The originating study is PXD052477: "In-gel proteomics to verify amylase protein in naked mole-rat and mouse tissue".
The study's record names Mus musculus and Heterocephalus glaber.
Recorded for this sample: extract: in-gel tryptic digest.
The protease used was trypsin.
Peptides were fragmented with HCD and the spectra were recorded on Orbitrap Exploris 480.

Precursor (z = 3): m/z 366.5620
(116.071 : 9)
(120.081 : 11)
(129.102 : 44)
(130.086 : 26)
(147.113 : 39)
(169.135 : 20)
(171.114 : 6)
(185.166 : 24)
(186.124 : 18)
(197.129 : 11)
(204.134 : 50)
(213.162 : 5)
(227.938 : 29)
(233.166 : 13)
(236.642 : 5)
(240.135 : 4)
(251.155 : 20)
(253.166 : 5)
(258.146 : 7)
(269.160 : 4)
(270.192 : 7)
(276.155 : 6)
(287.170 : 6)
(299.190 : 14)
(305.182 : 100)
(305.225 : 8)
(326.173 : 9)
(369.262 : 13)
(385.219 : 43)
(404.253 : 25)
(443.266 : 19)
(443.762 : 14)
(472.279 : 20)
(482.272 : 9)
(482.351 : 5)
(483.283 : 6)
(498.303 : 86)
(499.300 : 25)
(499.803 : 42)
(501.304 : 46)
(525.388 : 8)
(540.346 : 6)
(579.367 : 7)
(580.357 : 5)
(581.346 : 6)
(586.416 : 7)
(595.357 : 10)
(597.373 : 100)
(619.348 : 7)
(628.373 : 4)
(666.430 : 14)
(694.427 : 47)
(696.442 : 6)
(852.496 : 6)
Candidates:
1. VIRLDPVTGK, probability 0.99
Chemical formula: C49H88N14O14
Theoretical neutral mass: 1096.6604 Da
Precursor mass error: +3.4 ppm
Bond coverage: 9 of 9
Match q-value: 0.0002
From protein: Regucalcin (Rgn, A0AAX6QAM2)
Position in protein: 226-235
Protein's organism: Heterocephalus glaber
Precursor neutral mass: 1096.664 Da
Annotated peaks:
(116.071 : 9) (unassigned)
(120.081 : 11) (unassigned)
(129.102 : 44) (y1-H2O)
(130.086 : 26) (y1-NH3)
(147.113 : 39) (y1)
(169.135 : 20) (int. PV-CO)
(171.114 : 6) (unassigned)
(185.166 : 24) (a2)
(186.124 : 18) (y2-H2O)
(197.129 : 11) (int. PV)
(204.134 : 50) (y2)
(213.162 : 5) (b2)
(227.938 : 29) (unassigned)
(233.166 : 13) (b4-NH3(2+))
(236.642 : 5) (unassigned)
(240.135 : 4) (int. VTG-H2O)
(251.155 : 20) (y5(2+))
(253.166 : 5) (unassigned)
(258.146 : 7) (int. VTG)
(269.160 : 4) (unassigned)
(270.192 : 7) (int. IR)
(276.155 : 6) (unassigned)
(287.170 : 6) (y3-H2O)
(299.190 : 14) (b5(2+))
(305.182 : 100) (y3)
(305.225 : 8) (unassigned)
(326.173 : 9) (int. LDP)
(369.262 : 13) (b3)
(385.219 : 43) (int. RLD)
(404.253 : 25) (y4)
(443.266 : 19) (y8(2+))
(443.762 : 14) (unassigned)
(472.279 : 20) (unassigned)
(482.272 : 9) (int. RLDP)
(482.351 : 5) (b4)
(483.283 : 6) (unassigned)
(498.303 : 86) (int. IRLD)
(499.300 : 25) (unassigned)
(499.803 : 42) (y9(2+))
(501.304 : 46) (y5)
(525.388 : 8) (unassigned)
(540.346 : 6) (unassigned)
(579.367 : 7) (b5-H2O)
(580.357 : 5) (unassigned)
(581.346 : 6) (unassigned)
(586.416 : 7) (unassigned)
(595.357 : 10) (unassigned)
(597.373 : 100) (b5)
(619.348 : 7) (unassigned)
(628.373 : 4) (unassigned)
(666.430 : 14) (a6)
(694.427 : 47) (b6)
(696.442 : 6) (unassigned)
(852.496 : 6) (unassigned)